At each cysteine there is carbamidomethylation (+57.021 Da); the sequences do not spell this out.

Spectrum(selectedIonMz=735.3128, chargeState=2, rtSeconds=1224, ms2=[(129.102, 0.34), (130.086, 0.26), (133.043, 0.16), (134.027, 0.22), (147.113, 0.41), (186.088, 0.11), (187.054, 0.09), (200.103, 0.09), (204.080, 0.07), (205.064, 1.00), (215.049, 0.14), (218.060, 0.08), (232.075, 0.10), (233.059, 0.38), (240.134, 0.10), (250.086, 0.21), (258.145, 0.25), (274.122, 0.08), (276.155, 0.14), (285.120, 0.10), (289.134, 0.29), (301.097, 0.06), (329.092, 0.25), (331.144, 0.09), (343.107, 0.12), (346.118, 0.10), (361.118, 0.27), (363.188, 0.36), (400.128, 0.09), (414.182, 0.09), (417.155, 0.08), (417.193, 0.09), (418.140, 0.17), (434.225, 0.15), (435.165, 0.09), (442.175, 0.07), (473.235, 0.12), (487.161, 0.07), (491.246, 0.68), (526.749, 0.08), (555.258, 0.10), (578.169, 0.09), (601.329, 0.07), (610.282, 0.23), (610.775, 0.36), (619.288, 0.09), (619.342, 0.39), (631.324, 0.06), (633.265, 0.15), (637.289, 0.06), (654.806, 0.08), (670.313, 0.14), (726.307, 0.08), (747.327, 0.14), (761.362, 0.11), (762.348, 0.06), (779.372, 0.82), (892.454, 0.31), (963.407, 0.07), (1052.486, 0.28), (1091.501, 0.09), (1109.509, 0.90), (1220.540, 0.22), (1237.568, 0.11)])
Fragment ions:
* 147.113 = y1
* 276.155 = y2
* 363.188 = y3
* 434.225 = y4
* 491.246 = y5
* 619.342 = y6
* 779.372 = y7
* 892.454 = y8
* 1052.486 = y9
* 526.749 = y9 2+
* 1109.509 = y10
* 555.258 = y10 2+
* 232.075 = b2
* 361.118 = b3
* 418.140 = b4
* 578.169 = b5
* 129.102 = y1-H2O
* 130.086 = y1-NH3
* 258.145 = y2-H2O
* 473.235 = y5-H2O
* 601.329 = y6-H2O
* 761.362 = y7-H2O
* 762.348 = y7-NH3
* 1091.501 = y10-H2O
* 1220.540 = y11-H2O
* 610.775 = y11-H2O 2+
* 343.107 = b3-H2O
* 400.128 = b4-H2O
* 133.043 = a1
* 204.080 = a2
* 726.307 = parent-H2O 2+
* 218.060 = int. GC
* 274.122 = int. CI
* 289.134 = int. CK
* 331.144 = int. GCI
* 417.193 = int. CKGA
Top hit: CAQ[Deamidated]GCICKGASEK
Posterior probability: 0.98
Molecular formula: C56H96N18O22S3; Intensity explained: 65%; Bond coverage: 11 of 12; Neutral mass: 1468.611 Da

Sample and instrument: The sample analysed here came from Homo sapiens. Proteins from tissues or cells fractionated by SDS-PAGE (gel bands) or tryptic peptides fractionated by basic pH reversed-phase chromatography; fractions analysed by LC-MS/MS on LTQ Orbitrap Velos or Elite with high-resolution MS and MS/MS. Recorded for this sample: clinical group: histologically normal; time: fetal; material: liver; extract: basic reversed-phase peptide fractionation; method: basic reversed-phase fractionation, LTQ Orbitrap Elite; fraction: 02. The enzyme used for digestion was trypsin. Fragmentation: HCD.